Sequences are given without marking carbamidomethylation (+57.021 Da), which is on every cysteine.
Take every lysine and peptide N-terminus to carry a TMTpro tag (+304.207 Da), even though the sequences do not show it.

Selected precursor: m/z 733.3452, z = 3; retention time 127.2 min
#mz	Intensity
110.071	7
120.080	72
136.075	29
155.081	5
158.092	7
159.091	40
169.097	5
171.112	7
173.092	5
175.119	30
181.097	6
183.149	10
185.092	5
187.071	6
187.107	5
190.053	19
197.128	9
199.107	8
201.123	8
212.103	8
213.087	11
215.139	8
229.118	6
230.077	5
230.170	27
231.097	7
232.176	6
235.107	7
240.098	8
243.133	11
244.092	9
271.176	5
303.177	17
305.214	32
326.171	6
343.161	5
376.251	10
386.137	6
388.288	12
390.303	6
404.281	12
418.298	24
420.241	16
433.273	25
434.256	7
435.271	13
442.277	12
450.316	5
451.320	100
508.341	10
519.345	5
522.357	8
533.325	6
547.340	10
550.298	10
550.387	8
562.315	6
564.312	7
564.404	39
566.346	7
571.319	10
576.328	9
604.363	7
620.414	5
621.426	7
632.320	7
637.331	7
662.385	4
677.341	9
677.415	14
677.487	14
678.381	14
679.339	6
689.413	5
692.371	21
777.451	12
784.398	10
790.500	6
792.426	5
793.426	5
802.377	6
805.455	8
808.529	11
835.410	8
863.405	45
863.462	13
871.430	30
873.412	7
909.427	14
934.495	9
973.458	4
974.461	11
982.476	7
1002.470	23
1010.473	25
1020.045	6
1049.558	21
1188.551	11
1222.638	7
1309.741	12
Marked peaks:
120.080: imm(F)
158.092: y1-NH3
159.091: imm(W)
175.119: y1
271.176: y2-NH3
305.214: intact tag
433.273: b1
435.271: y3
550.298: y4
562.315: b2
637.331: y5
677.341: b3
784.398: y6
835.410: a5
863.405: b5
871.430: y7
982.476: a6
1002.470: y8
1010.473: b6
1188.551: y9
Best match: QEDGEFWMSFSDFLR
Estimated confidence: 0.99
Runners-up: nothing close
Mods: only the fixed ones; Theoretical neutral mass: 2197.0111 Da; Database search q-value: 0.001; Precursor neutral mass: 2197.014 Da; Order not shown by the fragments: G4-E5, F13-L14

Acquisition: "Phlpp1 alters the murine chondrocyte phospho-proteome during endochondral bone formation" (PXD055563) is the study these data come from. The sample was obtained from Mus musculus. Conditions of this sample: material: chondrocytes; extract: total protein (unenriched); fraction: 04. The peptides come from proteins digested with trypsin. MS instrument: Orbitrap Fusion Lumos.